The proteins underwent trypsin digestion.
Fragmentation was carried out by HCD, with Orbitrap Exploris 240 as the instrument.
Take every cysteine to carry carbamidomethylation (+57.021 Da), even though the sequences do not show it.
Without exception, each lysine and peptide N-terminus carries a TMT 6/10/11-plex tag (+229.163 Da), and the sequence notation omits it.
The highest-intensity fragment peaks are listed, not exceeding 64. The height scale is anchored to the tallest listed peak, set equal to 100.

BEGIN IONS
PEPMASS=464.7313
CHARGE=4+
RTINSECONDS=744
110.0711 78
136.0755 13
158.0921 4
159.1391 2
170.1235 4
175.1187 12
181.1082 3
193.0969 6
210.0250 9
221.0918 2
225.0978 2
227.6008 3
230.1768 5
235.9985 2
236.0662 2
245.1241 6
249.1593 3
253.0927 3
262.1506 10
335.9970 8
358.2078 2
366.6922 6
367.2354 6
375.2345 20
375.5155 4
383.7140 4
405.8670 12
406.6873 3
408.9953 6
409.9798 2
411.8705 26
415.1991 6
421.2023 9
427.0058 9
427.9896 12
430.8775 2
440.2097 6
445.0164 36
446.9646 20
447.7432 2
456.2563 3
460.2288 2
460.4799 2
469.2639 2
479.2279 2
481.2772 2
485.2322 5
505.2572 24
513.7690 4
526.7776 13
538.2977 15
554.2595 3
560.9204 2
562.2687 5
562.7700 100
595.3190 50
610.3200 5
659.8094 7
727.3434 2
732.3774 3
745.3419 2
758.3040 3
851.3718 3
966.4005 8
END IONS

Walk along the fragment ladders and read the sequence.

The precursor has m/z 464.7313 and charge 4+, which gives a neutral mass of 1854.896 Da.

y-ion series, C-terminus onward, starting at 19.018 (water plus a proton):
y1 175.1187: +156.1009 = R
y2 262.1506: +87.0319 = S
y3 375.2345: +113.0839 = L/I
y4 538.2977: +163.0632 = Y
y5 595.3190: +57.0213 = G
y6 732.3774: +137.0584 = H
Difference between MH+ and the last y ion: 1123.53 = unidentified residues

From the N-terminus, the b series, with one proton (1.007) as its origin:
b1 367.2354: +366.2281 = H with the terminal +229.16
b2 481.2772: +114.0418 = N
b3 610.3200: +129.0428 = E

From b 610.3200, y 732.3774 and the neutral mass: 514.21 = unidentified residues

From these steps alone: HNE<gap 514.21>HGYLSR. L = Leu or Ile.

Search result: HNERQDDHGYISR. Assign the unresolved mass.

514.21: RQDD, 514.214 by calculation
The whole peptide comes to 1854.892 Da, against 1854.896 measured.

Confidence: secure
Fragment ions: 110.0711 [immonium H], 136.0755 [immonium Y], 158.0921 [y1-NH3], 175.1187 [y1], 193.0969 [internal GY-CO], 221.0918 [internal GY], 225.0978 [internal DH-CO], 245.1241 [y2-NH3], 253.0927 [internal DH], 262.1506 [y2], 358.2078 [y3-NH3], 366.6922 [y6 2+], 367.2354 [b1], 375.2345 [y3], 375.5155 [b7 3+], 383.7140 [b4 2+], 415.1991 [y7-H2O 2+], 421.2023 [b8 3+], 440.2097 [b9 3+], 447.7432 [b5 2+], 460.2288 [precursor-H2O 4+], 460.4799 [precursor-NH3 4+], 481.2772 [b2], 505.2572 [b6 2+], 538.2977 [y4], 554.2595 [b7-NH3 2+], 562.7700 [b7 2+], 595.3190 [y5], 610.3200 [b3], 659.8094 [b9 2+], 732.3774 [y6], 745.3419 [y12 2+]